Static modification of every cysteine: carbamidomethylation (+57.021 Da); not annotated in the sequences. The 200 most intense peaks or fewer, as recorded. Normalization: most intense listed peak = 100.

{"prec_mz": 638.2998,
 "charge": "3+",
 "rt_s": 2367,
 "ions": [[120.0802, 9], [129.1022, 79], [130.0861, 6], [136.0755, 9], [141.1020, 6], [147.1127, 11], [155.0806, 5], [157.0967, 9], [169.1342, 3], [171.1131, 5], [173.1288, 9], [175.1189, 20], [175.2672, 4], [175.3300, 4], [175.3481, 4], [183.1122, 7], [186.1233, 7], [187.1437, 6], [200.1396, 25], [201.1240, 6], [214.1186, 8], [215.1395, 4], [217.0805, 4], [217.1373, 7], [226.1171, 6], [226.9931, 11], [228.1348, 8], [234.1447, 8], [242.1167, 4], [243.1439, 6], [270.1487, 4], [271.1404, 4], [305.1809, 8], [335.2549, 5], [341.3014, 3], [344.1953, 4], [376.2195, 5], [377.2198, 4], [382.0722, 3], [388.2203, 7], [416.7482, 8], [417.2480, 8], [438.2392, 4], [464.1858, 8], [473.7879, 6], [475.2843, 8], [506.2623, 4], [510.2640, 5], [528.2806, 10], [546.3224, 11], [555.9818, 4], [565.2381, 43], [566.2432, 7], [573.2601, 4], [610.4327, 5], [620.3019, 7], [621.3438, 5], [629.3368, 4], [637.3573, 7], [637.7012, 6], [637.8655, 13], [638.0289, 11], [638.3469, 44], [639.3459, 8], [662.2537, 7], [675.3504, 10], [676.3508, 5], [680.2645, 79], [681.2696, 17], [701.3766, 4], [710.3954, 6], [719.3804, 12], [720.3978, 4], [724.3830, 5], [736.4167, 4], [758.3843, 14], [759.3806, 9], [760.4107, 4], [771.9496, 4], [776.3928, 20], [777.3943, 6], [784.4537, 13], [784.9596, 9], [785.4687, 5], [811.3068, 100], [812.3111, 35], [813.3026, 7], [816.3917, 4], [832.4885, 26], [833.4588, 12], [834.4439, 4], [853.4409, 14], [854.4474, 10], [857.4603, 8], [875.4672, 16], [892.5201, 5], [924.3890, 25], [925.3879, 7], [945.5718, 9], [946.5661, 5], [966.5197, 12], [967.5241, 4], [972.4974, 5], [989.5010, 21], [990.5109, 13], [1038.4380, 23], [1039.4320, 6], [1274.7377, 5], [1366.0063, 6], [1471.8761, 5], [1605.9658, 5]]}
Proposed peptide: GVNKEFTVNIMDTCER
Posterior probability: 99%
Not ruled out: n/a
PTMs: only the fixed ones; Monoisotopic mass: 1911.8819 Da; Intensity explained: 57%; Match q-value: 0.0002; Organism: Homo sapiens; Stretches of unproven order: G1-V2, K4-E5, C14-E15
Fragment assignments: 811.3068 (y6), 680.2645 (y5), 129.1022 (a2), 565.2381 (y4), 812.3111 (y6 iso1), 200.1396 (internal NI-28), 924.3890 (y7), 1038.4380 (y8), 989.5010 (b9), 776.3928 (b7), 175.1189 (y1), 681.2696 (y5 iso1), 875.4672 (b8), 758.3843 (b7-18), 990.5109 (b9 iso1), 528.2806 (b5), 675.3504 (b6), 173.1288 (internal TV-28), 120.0802 (imm(F)), 157.0967 (b2), 214.1186 (internal VN), 228.1348 (internal NI), 464.1858 (y3), 857.4603 (b8-18), 186.1233 (internal VN-28), 925.3879 (y7 iso1), 662.2537 (y5-18), 566.2432 (y4 iso1), 183.1122 (internal TV-18), 201.1240 (internal TV), 243.1439 (a3), 777.3943 (b7 iso1), 510.2640 (b5-18), 676.3508 (b6 iso1), 438.2392 (b8^2), 271.1404 (b3), 506.2623 (internal KEFT), 217.0805 (internal DT)

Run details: The sample material stems from Homo sapiens. For digestion, trypsin was used. Mass spectrometer: Orbitrap Exploris 480. Fragmentation method: HCD.